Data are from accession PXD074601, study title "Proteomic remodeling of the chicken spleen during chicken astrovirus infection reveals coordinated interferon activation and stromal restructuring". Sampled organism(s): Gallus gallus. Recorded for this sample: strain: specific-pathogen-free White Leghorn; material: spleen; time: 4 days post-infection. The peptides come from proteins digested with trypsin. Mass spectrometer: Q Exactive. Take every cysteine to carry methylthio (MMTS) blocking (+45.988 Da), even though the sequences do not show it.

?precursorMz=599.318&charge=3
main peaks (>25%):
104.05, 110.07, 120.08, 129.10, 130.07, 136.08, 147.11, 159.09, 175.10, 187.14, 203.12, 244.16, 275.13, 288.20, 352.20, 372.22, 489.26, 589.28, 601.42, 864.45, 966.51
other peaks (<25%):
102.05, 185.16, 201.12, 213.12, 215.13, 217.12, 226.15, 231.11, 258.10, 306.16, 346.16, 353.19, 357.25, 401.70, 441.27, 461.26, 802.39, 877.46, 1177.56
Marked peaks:
102.05: immonium E
110.07: immonium H
120.08: immonium F
136.08: immonium Y
147.11: y1
244.16: y2
352.20: b3
357.25: y3
401.70: b7-H2O++
461.26: a4
489.26: b4
589.28: b10++
802.39: b7-H2O
877.46: y7
1177.56: b10
Proposed peptide: TIHHPFSVEEYVLPK
Match confidence: 0.99
Runners-up: none close
Elemental formula: C85H126N20O23; Intensity explained: 40%; Cleavages seen: 7 of 14; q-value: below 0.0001; Precursor neutral mass: 1794.932 Da; Order taken from the database: T1-H3, P5-V8, Y11-V12